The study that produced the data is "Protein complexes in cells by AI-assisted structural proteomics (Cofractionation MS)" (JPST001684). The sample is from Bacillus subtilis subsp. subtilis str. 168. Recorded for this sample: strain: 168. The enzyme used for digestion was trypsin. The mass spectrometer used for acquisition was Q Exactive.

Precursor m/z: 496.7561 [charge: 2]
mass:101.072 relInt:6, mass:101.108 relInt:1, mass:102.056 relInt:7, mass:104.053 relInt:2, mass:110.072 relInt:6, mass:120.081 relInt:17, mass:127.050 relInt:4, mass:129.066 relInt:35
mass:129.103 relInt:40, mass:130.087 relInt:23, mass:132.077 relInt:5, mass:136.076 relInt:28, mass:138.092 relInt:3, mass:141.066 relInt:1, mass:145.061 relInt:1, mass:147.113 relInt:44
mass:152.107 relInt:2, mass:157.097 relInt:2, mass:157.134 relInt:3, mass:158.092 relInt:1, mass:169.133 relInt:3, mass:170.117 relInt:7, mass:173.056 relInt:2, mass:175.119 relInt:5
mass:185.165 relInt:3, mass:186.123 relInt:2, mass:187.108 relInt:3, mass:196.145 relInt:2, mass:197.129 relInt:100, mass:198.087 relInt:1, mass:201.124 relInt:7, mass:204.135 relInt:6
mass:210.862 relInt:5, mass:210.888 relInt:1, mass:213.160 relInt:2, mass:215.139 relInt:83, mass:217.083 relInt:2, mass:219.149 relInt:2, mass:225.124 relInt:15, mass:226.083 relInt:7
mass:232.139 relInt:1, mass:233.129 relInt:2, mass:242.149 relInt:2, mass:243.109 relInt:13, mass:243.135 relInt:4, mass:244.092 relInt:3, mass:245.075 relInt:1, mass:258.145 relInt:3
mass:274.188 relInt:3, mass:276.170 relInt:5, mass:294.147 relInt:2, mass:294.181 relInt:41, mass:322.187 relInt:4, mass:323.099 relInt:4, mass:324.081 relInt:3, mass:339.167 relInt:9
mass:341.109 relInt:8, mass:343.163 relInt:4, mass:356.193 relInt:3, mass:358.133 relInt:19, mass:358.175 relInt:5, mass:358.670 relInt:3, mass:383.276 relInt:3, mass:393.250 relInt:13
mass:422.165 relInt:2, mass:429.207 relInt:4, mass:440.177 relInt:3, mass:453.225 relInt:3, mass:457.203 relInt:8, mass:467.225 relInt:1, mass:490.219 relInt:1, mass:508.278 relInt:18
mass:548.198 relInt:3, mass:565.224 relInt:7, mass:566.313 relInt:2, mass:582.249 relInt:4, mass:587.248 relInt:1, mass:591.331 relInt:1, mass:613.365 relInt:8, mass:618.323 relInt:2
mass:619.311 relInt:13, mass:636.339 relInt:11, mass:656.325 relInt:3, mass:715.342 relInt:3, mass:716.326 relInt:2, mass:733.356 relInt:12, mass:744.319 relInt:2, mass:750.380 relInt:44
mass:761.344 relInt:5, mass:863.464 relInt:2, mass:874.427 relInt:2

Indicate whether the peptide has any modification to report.
No, nothing to report.

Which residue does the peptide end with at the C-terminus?
Lysine (K)

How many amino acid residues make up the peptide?
A total of 8 residues.

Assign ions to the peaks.
101.072  imm Q
101.108  imm K
102.056  a1
120.081  imm F
129.103  y1-H2O
130.087  y1-NH3
147.113  y1
215.139  a2
225.124  b2-H2O
243.109  int. NQ
243.135  b2
244.092  int. QD
276.170  y2-H2O
294.181  y2
339.167  b3-H2O
343.163  int. QDV
356.193  int. INQ
393.250  y3
457.203  int. NQDV
467.225  b4-H2O
508.278  y4
582.249  b5-H2O
618.323  y5-H2O
619.311  y5-NH3
636.339  y5
733.356  y6-NH3
750.380  y6
863.464  y7

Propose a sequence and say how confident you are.
  EINQDVFK	99%

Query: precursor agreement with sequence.
From the calculated m/z, 496.7560, an error of +0.2 ppm follows.

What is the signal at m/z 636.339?
The m/z 636.339 peak is y5, meaning the last 5 residues (QDVFK), charge 1+.